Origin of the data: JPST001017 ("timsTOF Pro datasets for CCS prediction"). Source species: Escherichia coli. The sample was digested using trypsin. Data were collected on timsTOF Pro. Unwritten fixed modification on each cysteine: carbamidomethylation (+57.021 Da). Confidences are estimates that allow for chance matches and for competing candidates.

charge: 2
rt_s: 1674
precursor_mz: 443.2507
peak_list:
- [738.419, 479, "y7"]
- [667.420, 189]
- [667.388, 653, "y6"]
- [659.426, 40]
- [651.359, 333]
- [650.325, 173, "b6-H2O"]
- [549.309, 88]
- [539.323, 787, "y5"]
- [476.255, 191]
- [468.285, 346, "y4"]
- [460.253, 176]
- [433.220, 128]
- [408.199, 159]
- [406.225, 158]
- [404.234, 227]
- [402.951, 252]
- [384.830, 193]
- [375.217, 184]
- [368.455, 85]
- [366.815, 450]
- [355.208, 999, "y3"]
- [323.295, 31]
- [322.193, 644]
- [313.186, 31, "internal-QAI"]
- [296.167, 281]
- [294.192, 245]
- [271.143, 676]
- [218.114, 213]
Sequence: FAQAIHAK
Probability: 0.99
Also possible: none
Elemental formula: C41H64N12O10
Calculated mass: 884.4868 Da
Explained intensity: 41%
Cleavages seen: 5 of 7
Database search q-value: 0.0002
Protein's organism: Escherichia coli
Precursor neutral mass: 884.487 Da